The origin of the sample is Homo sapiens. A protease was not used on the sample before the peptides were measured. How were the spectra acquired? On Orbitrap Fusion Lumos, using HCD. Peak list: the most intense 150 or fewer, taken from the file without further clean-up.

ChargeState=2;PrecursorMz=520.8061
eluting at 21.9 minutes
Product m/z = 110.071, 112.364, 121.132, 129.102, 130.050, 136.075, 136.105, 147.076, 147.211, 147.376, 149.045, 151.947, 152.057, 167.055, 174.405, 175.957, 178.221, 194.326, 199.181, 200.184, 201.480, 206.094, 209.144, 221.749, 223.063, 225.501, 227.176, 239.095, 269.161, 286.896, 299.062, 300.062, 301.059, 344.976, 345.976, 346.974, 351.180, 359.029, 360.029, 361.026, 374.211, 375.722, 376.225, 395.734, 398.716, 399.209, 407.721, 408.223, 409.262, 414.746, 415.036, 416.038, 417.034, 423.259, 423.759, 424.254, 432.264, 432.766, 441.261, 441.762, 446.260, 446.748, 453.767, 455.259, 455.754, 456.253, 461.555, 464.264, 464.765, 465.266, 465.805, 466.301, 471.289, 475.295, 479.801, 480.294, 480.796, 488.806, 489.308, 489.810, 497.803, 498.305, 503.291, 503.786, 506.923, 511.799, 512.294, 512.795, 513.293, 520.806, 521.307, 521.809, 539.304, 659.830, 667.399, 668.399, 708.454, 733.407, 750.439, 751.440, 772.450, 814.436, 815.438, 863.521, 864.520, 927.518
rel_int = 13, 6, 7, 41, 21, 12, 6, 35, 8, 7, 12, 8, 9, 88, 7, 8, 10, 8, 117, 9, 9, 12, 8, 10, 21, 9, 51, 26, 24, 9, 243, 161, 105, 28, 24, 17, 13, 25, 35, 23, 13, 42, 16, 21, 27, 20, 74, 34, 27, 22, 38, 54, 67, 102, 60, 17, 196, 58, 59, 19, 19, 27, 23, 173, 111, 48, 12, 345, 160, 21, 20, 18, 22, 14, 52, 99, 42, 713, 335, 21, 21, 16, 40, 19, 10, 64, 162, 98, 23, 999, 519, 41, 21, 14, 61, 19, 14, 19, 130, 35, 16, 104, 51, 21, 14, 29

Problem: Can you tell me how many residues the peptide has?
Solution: It has 8 residues.

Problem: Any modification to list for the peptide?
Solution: Yep: oxidation on M3.

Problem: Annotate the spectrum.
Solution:
ion	m/z
y2 +HL	269.16
y4 +RN	539.30
y5 +K	667.40
y6 +M[Oxidation]	814.44
y6^2	407.72
y7 +L	927.52
y7^2	464.26
b2 +IL	227.18
b3 +M[Oxidation]	374.21
b6 +KRN	772.45
b7^2 +H	455.26
y6-CH4SO	750.44
y6-CH4SO^2	375.72
y6-NH3^2	399.21
y7-CH4SO	863.52
y7-CH4SO^2	432.26
y7-NH3^2	455.75
b6-CH4SO	708.45
b7-NH3^2	446.75
a2	199.18
prec-CH4SO^2	488.81
prec-H2O^2	511.80
prec-NH3^2	512.29
prec^2	520.81
immonium H	110.07
a2 isotope	200.18
y6-CH4SO^2 isotope	376.23
y6^2 isotope	408.22
y7-CH4SO^2 isotope	432.77
y7-NH3^2 isotope	456.25
y7^2 isotope	464.77
y7^2 2nd isotope	465.27
prec-CH4SO^2 isotope	489.31
prec-CH4SO^2 2nd isotope	489.81
prec-NH3^2 isotope	512.80
prec-NH3^2 2nd isotope	513.29
prec^2 isotope	521.31
prec^2 2nd isotope	521.81
y5 isotope	668.40
y6-CH4SO isotope	751.44
y6 isotope	815.44
y7-CH4SO isotope	864.52

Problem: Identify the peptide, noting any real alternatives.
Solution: ILM[Oxidation]KRNHL 99%

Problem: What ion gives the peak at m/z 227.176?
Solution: At m/z 227.176: b2, corresponding to the first 2 residues (IL), charge 1+.

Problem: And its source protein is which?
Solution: GRB2-related adapter protein-like (GRAPL, Q8TC17), residues 73 to 80; number of other genes with the same peptide: 1.

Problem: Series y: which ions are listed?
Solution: y2, y4, y5, y6 and y7.

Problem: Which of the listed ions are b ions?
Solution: b2, b3, b6 and b7.